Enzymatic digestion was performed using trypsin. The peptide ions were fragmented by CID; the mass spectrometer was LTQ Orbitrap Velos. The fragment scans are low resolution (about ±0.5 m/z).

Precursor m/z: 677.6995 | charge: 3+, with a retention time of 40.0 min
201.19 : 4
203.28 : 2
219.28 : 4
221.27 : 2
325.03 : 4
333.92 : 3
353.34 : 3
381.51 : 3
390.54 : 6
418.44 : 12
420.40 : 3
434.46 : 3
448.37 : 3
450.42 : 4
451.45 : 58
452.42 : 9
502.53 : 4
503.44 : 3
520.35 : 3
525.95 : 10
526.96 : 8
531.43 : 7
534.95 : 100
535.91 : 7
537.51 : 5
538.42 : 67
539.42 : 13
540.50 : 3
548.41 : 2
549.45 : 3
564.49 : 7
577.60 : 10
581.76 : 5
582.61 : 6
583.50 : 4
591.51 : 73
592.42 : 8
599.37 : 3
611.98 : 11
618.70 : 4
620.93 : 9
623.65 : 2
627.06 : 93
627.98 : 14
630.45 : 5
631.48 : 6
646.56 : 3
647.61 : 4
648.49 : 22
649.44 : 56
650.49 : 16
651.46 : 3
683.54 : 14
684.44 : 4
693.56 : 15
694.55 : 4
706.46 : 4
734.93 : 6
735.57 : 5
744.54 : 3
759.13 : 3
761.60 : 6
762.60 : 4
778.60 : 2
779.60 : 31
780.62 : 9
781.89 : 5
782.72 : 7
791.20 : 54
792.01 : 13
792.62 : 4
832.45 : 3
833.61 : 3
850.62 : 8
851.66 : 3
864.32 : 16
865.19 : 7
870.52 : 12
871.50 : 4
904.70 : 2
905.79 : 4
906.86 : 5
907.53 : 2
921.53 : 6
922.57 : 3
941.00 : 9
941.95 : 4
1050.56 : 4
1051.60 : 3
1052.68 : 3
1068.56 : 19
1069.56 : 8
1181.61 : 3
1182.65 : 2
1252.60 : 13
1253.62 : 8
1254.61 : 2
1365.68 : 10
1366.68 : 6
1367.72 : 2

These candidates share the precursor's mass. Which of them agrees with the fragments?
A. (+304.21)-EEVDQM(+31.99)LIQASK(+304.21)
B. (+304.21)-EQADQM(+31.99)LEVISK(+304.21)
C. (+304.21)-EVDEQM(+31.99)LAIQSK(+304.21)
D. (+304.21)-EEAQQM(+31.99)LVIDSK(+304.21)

C, peptide (+304.21)-EVDEQM(+31.99)LAIQSK(+304.21).

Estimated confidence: 0.90
Annotation: y(1) at 451.45 | y(1) 13C at 452.42 | b(6)-H2O^2+ at 525.95 | b(6)^2+ at 534.95 | y(2) at 538.42 | y(2) 13C at 539.42 | b(7)^2+ at 591.51 | b(8)^2+ at 627.06 | b(3)-H2O at 630.45 | b(3) or y(3)-H2O at 648.49 | y(3)-NH3 at 649.44 | y(3)-NH3 13C at 650.49 | b(9)^2+ or y(9)-H2O^2+ at 683.54 | y(4) at 779.60 | y(4) 13C at 780.62 | b(11)^2+ at 791.20 | y(5) at 850.62 | y(5) 13C at 851.66 | b(6) at 1068.56 | b(6) 13C at 1069.56 | b(7) at 1181.61 | b(7) 13C at 1182.65 | b(8) at 1252.60 | b(8) 13C at 1253.62 | b(9) at 1365.68 | b(9) 13C at 1366.68